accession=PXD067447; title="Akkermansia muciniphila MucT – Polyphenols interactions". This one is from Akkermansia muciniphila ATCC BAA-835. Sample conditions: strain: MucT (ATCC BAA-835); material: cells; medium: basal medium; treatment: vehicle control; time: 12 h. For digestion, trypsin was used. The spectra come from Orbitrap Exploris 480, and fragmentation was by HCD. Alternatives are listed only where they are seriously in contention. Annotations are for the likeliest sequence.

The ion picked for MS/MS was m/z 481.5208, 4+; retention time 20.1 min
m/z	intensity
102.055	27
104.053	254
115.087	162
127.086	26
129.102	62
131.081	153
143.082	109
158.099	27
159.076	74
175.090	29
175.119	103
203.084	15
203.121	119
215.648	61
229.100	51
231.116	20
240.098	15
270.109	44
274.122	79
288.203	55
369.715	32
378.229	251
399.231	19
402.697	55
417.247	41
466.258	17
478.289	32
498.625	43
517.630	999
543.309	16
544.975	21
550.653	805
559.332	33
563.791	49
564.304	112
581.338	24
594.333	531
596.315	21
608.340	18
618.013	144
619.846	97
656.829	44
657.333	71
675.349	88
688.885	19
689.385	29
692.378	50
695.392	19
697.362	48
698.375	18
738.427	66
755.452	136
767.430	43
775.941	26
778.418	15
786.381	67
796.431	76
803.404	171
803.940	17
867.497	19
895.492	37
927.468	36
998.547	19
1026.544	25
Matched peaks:
517.630: y14 3+
550.653: y15 3+
594.333: y16 3+
104.053: imm(M)
378.229: y6 2+
115.087: a2
618.013: y17 3+
755.452: y6
203.121: MV-CO internal
143.082: b2
175.119: y1
619.846: y11 2+
274.122: b3
738.427: y6-NH3
215.648: y3 2+
498.625: y13 3+
767.430: y14-NH3 2+
559.332: y4
478.289: y8 2+
369.715: y6-NH3 2+
175.090: AM-CO internal
689.385: y12-NH3 2+
102.055: imm(E)
775.941: y14 2+
581.338: PVEVR internal
231.116: MV internal
688.885: y12-H2O 2+
203.084: AM internal
Top candidate: AAMVGVRPGETVPVEVRR
Estimated confidence: firm
Could also be: none
Formula: C82H143N27O24S | Bonds covered: 11 of 17 | Taxon: Akkermansia muciniphila | Observed mass: 1922.054 Da | Stretches of unproven order: V6-R7, P8-E10, T11-V12, P13-V14, V16-R17